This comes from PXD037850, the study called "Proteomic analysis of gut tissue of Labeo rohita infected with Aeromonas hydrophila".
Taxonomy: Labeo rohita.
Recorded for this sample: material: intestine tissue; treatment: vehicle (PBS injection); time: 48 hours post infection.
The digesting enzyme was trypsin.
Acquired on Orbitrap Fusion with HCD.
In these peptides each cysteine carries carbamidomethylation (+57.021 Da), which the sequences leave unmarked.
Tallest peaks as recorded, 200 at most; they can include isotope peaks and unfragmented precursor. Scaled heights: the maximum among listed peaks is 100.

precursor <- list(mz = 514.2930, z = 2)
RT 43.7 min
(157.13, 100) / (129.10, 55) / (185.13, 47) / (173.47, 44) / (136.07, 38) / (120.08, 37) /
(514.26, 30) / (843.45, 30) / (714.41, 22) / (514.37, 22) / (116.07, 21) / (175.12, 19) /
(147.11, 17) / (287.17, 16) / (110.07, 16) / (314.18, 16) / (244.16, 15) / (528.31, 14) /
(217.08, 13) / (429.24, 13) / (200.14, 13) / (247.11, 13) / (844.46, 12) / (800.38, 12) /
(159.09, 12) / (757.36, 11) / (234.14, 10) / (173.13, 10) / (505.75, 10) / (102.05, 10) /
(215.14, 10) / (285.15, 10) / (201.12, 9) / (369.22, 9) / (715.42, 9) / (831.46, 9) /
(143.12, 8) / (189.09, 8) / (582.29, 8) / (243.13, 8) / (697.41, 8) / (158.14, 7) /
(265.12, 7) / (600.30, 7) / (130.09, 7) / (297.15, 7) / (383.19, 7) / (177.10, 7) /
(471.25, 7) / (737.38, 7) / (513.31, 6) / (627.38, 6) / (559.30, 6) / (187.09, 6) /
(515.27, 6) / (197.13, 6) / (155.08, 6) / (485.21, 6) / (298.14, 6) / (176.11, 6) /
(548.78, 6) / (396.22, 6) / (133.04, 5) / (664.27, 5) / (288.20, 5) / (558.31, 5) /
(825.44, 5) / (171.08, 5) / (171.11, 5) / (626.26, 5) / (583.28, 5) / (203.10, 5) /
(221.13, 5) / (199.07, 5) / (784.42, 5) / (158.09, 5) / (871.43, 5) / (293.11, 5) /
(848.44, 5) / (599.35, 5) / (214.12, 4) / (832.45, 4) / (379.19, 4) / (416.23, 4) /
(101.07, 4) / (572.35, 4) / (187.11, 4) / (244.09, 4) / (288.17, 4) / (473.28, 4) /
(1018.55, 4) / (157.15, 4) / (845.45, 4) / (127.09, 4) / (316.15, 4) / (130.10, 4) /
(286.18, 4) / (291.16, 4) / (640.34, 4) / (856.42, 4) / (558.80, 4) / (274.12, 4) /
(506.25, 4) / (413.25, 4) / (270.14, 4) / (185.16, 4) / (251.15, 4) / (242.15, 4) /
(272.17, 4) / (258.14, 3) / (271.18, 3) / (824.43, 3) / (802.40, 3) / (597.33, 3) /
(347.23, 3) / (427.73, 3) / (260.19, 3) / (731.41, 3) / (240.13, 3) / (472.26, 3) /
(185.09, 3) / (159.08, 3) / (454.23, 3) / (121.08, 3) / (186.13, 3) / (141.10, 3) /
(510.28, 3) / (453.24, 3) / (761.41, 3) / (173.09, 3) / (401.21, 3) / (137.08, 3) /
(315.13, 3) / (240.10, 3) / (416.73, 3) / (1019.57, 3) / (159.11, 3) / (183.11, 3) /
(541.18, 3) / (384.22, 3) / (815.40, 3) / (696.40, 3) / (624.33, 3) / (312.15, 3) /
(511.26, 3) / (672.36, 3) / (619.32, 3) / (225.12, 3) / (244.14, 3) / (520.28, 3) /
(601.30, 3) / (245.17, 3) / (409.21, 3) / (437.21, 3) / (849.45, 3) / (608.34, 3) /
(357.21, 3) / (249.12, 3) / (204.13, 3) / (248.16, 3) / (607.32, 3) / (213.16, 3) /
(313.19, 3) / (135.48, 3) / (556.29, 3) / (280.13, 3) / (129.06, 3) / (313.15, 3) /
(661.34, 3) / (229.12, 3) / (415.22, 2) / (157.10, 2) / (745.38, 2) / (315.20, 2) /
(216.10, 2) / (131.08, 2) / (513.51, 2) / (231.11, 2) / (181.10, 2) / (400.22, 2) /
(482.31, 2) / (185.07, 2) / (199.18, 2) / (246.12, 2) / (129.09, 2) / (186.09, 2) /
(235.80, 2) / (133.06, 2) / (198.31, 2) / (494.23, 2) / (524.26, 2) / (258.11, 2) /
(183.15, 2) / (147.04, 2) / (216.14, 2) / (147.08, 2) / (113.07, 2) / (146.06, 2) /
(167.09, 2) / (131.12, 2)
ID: ALESVVNAKP
Conf.: firm
PTMs: none
Formula: C45H78N12O15
Monoisotopic mass: 1026.5710 Da
Share of listed intensity explained: 27%
Bonds covered: 8 of 9
Observed mass: 1026.571 Da
Explained peaks: immonium E 102.05; y1 116.07; a2 157.13; a2 13C 158.14; b2 185.13; b2 13C 186.13; y2 244.16; y2 13C 245.17; int VNA 285.15; a3 286.18; int ESV-H2O 298.14; int VVN 313.19; y3 315.20; int ESV 316.15; b4-H2O 383.19; int VVNA 384.22; int SVVN 400.22; b4 401.21; int VNAK 413.25; int ESVV 415.22; y4 429.24; y5 528.31; y6 627.38; y7-H2O 696.40; y7 714.41; y7 13C 715.42; b8 784.42; y8-H2O 825.44; y8 843.45; y8 13C 844.46